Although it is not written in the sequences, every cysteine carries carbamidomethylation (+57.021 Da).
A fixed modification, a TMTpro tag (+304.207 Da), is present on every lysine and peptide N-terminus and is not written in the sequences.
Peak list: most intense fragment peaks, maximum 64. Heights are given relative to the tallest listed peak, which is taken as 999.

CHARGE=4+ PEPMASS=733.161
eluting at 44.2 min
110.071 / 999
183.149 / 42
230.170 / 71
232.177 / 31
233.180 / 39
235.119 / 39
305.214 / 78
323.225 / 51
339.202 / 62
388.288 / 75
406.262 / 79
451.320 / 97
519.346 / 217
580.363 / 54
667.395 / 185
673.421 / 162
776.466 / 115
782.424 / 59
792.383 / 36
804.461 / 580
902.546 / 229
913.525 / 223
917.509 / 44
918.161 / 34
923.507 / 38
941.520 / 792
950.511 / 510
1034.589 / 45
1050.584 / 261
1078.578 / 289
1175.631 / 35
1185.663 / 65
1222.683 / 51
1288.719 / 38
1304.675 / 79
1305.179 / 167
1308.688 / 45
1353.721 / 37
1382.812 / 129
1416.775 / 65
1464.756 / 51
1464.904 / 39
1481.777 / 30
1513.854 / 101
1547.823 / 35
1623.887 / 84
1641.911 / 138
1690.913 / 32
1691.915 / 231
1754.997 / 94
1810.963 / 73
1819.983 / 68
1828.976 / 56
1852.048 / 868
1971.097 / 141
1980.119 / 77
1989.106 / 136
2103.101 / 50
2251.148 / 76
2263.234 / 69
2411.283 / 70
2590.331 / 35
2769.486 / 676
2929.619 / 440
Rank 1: TLPGMHHPIQMKPADSEK - secure
Modifications: only the fixed ones; Molecular formula: C111[13C]21H216N28[15N]6O35S2; Calculated mass: 2928.6135 Da; Bonds covered: 15 of 17; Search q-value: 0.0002; Protein: CUGBP Elav-like family member 2 (Celf2, Q792H5); Taxon: Rattus norvegicus; Observed mass: 2928.615 Da
Marked peaks: 110.07 is imm. H, 235.12 is int(HP), 305.21 is tag ion, 339.20 is int(PIQ), 406.26 is b1, 451.32 is y1, 519.35 is b2, 580.36 is y2, 667.40 is y3, 673.42 is b4, 776.47 is a5, 782.42 is y4, 804.46 is b5, 902.55 is int(PIQMK), 913.53 is a6, 923.51 is b6-H2O, 941.52 is b6, 950.51 is y6, 1050.58 is a7, 1078.58 is b7, 1175.63 is b8, 1288.72 is b9, 1382.81 is y7, 1416.78 is b10, 1513.85 is y8, 1547.82 is b11, 1641.91 is y9, 1755.00 is y10, 1852.05 is y11, 1971.10 is y12-H2O, 1980.12 is b12, 1989.11 is y12, 2263.23 is b15, 2411.28 is y16, 2929.62 is prec

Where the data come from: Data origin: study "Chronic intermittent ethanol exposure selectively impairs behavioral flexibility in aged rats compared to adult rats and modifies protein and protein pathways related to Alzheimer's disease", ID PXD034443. Species: Rattus norvegicus. Recorded for this sample: material: hippocampus; time: aged (70 weeks old at start); tmt mix: ethanol gavage and water gavage rats; fraction: 12. The proteins underwent trypsin digestion. The instrument was Q Exactive HF.